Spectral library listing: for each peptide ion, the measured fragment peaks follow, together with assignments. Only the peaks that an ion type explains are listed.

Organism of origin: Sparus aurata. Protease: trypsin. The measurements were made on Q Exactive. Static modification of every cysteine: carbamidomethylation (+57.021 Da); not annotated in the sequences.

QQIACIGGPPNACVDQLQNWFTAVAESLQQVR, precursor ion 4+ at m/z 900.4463
<peaks>
1348.722 = 35 = y12
1223.580 = 10 = y21-NH3++
1201.642 = 30 = y11
1100.595 = 30 = y10
1029.559 = 44 = y9
930.493 = 100 = y8
859.455 = 50 = y7
842.433 = 10 = y7-NH3
828.401 = 40 = b8
771.376 = 10 = b7
730.415 = 50 = y6
714.354 = 16 = b6
643.384 = 25 = y5
601.276 = 12 = b5
530.301 = 28 = y4
424.217 = 17 = b4-NH3
402.242 = 17 = y3
370.206 = 12 = b3
353.179 = 27 = b3-NH3
352.196 = 11 = b3-H2O
309.153 = 18 = int. PPN
300.153 = 10 = int. VAE
274.185 = 14 = y2
257.122 = 14 = b2
</peaks>
Confidence: 99%

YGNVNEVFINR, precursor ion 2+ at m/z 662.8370
<peaks>
990.532 = 13 = y8
891.464 = 71 = y7
777.422 = 18 = y6
648.379 = 29 = y5
549.312 = 34 = y4
402.244 = 11 = y3
389.213 = 12 = y6++
343.159 = 12 = int. VNE
335.133 = 44 = b3
289.160 = 12 = y2
221.091 = 21 = b2
193.096 = 9 = a2
175.118 = 33 = y1
136.075 = 100 = imm. Y
120.080 = 43 = imm. F
102.055 = 22 = imm. E
</peaks>
Confidence: 99%